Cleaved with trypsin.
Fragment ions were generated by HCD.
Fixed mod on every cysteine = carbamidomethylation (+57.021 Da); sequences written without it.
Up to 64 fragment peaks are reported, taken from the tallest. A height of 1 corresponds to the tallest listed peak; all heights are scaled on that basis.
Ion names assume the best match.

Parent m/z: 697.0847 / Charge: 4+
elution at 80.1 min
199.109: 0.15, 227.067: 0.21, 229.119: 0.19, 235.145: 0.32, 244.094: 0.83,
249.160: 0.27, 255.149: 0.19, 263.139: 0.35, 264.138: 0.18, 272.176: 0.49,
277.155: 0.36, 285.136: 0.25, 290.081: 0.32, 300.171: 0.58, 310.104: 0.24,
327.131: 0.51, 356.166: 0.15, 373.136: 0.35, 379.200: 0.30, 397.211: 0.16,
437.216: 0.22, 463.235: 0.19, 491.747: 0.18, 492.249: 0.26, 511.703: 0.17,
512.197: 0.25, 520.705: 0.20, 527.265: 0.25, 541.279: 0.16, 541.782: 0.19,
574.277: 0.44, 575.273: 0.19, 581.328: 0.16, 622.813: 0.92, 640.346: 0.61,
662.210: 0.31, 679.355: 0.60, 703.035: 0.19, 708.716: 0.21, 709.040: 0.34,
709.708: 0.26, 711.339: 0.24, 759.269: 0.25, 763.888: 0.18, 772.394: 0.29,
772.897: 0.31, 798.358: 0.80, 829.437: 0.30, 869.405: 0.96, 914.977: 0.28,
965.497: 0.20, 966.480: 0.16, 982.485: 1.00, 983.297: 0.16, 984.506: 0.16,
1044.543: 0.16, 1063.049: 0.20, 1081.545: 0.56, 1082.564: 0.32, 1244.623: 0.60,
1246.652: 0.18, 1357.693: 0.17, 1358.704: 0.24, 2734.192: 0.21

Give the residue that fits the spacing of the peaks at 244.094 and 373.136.
The step is 129.042; glutamate (E) has residue mass 129.043 and matches it.

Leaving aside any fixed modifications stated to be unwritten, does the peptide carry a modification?
Negative.

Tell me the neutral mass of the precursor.
2784.310 Da, which is the difference m/z − 1.00728 multiplied by 4.

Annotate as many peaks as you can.
| m/z | ion |
|---|---|
| 437.216 | y3 +FDR |
| 574.277 | y4 +H |
| 711.339 | y5 +H |
| 356.166 | y5++ |
| 798.358 | y6 +S |
| 869.405 | y7 +A |
| 982.485 | y8 +L |
| 491.747 | y8++ |
| 1081.545 | y9 +V |
| 541.279 | y9++ |
| 1244.623 | y10 +Y |
| 622.813 | y10++ |
| 1357.693 | y11 +L |
| 679.355 | y11++ |
| 772.394 | y12++ +W |
| 914.977 | y15++ +TAL |
| 965.497 | y16++ +T |
| 708.716 | y18+++ +PP |
| 244.094 | b2 +DQ |
| 373.136 | b3 +E |
| 662.210 | b5 +CE |
| 759.269 | b6 +P |
| 763.888 | y12-NH3++ |
| 227.067 | b2-NH3 |
| 199.109 | PT internal |
| 235.145 | YV-CO internal |
| 249.160 | LY-CO internal |
| 263.139 | YV internal |
| 272.176 | LW-CO internal |
| 277.155 | LY internal |
| 285.136 | HF internal |
| 290.081 | EC internal |
| 300.171 | LW internal |
| 397.211 | PPTT internal |
| 463.235 | WLY internal |
| 581.328 | PPTTAL internal |
| 541.782 | y9++ 13C |
| 772.897 | y12++ 13C |
| 1358.704 | y11 13C |

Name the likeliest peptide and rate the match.
* DQECEPPTTALWLYVLASHHFDR: 99%

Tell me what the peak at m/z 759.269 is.
Ion b6 is the peak at m/z 759.269: the first 6 residues (DQECEP), charge 1+.

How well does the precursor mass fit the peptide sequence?
The calculated m/z equals 697.0814; accordingly, the error equals +4.7 ppm.

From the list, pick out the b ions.
b2, b3, b5 and b6.

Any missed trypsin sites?
No missed cleavages.